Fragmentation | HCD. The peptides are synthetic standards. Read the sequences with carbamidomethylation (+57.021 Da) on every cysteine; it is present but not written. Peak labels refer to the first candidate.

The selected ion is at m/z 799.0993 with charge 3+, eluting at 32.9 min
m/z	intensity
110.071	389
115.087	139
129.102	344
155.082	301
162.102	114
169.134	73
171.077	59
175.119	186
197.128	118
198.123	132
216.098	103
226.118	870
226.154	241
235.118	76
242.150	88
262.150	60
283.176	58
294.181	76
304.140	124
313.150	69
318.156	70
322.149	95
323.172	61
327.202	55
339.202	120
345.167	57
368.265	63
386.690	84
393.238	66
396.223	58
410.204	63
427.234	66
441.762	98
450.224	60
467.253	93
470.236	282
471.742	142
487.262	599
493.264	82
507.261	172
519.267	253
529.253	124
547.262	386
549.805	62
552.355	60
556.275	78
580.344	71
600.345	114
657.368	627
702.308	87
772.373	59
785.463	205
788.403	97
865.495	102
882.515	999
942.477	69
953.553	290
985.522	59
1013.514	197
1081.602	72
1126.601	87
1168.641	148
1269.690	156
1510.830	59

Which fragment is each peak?
* 175.119 = y1
* 262.150 = y2
* 487.262 = y4
* 600.345 = y5
* 657.368 = y6
* 785.463 = y7
* 393.238 = y7^2
* 882.515 = y8
* 441.762 = y8^2
* 953.553 = y9
* 1081.602 = y10
* 1168.641 = y11
* 1269.690 = y12
* 1510.830 = y15
* 155.082 = b2
* 226.118 = b3
* 323.172 = b4
* 410.204 = b5
* 547.262 = b6
* 772.373 = b8
* 386.690 = b8^2
* 942.477 = b10
* 471.742 = b10^2
* 1013.514 = b11
* 507.261 = b11^2
* 1126.601 = b12
* 470.236 = y4-NH3
* 865.495 = y8-NH3
* 529.253 = b6-H2O
* 198.123 = a3
* 519.267 = a6
* 985.522 = a11
* 216.098 = SQ internal
* 226.154 = PK internal
* 235.118 = HP internal
* 242.150 = QL internal
* 283.176 = PKG internal
* 304.140 = PSH-H2O internal
* 313.150 = PQS internal
* 322.149 = PSH internal
* 339.202 = PQL internal
* 396.223 = PQLG internal
* 580.344 = PQLGAL internal
* 110.071 = imm(H)

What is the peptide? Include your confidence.
PGAPSHPQLGALTSQAPKGLPQSR (0.99)

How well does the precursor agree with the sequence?
We calculate m/z 799.0995, so the error is -0.3 ppm.

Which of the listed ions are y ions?
y1, y2, y4, y5, y6, y7, y8, y9, y10, y11, y12 and y15.